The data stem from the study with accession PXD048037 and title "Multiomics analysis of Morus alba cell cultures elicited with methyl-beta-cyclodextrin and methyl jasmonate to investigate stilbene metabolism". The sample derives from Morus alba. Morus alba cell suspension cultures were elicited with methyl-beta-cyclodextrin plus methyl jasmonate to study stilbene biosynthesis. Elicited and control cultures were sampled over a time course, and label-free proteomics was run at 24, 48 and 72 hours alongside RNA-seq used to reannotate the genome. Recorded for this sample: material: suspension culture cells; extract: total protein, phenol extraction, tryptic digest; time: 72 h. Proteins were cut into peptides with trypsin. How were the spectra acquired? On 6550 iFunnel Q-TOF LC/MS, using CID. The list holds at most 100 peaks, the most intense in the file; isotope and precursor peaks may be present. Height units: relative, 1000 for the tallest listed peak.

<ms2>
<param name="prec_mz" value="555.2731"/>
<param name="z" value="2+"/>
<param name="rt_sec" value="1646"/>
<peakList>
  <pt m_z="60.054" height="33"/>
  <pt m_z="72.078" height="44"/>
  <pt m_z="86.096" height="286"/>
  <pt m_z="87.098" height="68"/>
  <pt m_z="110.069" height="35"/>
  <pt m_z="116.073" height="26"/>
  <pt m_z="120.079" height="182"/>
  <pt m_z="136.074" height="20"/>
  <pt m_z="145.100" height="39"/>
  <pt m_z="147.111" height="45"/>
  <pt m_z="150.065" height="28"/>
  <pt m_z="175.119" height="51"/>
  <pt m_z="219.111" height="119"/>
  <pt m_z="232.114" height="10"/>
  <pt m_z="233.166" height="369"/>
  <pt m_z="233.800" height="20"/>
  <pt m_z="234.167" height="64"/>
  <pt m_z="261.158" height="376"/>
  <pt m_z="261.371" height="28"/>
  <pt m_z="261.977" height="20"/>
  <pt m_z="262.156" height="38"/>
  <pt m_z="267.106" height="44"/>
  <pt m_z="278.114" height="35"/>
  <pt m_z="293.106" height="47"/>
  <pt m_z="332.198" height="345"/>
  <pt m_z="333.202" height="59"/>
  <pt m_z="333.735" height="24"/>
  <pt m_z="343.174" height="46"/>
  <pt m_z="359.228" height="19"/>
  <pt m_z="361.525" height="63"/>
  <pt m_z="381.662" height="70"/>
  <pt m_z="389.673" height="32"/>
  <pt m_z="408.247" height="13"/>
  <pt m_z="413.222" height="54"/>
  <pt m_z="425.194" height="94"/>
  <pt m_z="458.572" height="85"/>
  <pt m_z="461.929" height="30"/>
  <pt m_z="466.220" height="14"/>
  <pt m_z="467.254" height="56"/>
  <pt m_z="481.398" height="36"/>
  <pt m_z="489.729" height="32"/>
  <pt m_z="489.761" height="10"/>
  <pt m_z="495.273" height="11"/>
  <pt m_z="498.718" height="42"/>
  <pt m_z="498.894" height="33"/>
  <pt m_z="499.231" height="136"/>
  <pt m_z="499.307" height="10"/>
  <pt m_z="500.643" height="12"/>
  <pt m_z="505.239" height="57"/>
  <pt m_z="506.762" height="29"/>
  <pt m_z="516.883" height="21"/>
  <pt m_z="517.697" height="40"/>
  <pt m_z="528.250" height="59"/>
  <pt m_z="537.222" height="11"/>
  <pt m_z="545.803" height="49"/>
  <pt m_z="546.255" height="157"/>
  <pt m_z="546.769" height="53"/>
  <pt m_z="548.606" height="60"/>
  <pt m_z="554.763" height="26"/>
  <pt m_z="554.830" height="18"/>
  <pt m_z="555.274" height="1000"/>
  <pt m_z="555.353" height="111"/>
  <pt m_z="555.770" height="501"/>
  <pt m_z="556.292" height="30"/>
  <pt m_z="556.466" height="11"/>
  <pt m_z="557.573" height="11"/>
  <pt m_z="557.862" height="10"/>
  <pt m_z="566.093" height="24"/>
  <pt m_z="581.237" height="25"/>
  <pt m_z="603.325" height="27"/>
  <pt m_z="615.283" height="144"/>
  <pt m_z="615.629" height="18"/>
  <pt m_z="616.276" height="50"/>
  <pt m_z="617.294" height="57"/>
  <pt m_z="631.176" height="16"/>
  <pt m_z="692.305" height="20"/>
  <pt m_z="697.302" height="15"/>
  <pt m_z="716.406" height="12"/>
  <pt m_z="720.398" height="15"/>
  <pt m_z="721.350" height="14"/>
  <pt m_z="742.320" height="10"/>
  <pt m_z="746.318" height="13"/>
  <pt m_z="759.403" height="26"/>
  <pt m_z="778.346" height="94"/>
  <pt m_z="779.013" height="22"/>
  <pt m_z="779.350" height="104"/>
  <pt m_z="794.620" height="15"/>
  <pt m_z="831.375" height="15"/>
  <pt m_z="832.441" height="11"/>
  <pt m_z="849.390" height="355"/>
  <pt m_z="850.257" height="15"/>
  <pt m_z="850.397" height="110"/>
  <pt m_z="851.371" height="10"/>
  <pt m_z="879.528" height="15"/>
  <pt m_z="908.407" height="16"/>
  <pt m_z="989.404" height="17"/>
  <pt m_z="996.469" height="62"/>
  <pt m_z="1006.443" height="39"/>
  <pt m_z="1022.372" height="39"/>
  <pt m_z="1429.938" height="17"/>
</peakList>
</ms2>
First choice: LFAYSDTHR, probability 0.99
PTMs: none
Formula: C50H72N14O15
Monoisotopic mass: 1108.5302 Da
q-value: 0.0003
From protein: Catalase (A0A6G8IRL7)
Protein positions: 345-353
Measured neutral mass: 1108.532 Da
Fragment ions: 175.119: y1, 413.222: y3, 528.250: y4, 615.283: y5, 778.346: y6, 389.673: y6^2, 849.390: y7, 425.194: y7^2, 996.469: y8, 261.158: b2, 332.198: b3, 831.375: y7-18, 489.729: y8-18^2, 233.166: a2, 555.274: precursor^2, 219.111: FA internal, 86.096: imm. L/I, 110.069: imm. H, 120.079: imm. F, 136.074: imm. Y, 87.098: imm. L/I+i, 234.167: a2+i, 333.202: b3+i, 850.397: y7+i